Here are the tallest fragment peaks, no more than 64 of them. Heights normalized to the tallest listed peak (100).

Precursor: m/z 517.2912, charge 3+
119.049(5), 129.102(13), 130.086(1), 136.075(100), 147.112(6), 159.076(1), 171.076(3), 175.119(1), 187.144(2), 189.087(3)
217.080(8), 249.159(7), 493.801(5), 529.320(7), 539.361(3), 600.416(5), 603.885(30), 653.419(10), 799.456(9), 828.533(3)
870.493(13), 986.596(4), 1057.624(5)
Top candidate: TDYLASADLALLKR
Confidence: 90%
Modifications: none; Formula: C69H116N18O22; Calculated mass: 1548.8512 Da; Share of listed intensity explained: 58%; Protein: Heptose kinase WapQ (PP_0346, Q88QY8); Taxon: Pseudomonas putida; Observed mass: 1548.852 Da; Order not fixed by the main ion series: T1-D2, Y3-L4, S6-A7, D8-L9, A10-K13
Annotation:
175.119 y1
600.416 y5
828.533 y7
986.596 y9
493.801 y9^2+
1057.624 y10
529.320 y10^2+
217.080 b2
189.087 a2
159.076 AS internal
136.075 imm(Y)

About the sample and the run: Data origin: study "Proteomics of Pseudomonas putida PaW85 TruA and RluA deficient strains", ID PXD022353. Sample source (organism): Pseudomonas putida KT2440. The sample: strain: PaW85 (KT2440 isogenic); material: whole cells; genotype: truA deletion; medium: M9 glucose + casamino acids; time: mid-log phase. Peptides were generated by digestion with trypsin. Acquisition instrument: LTQ Orbitrap XL.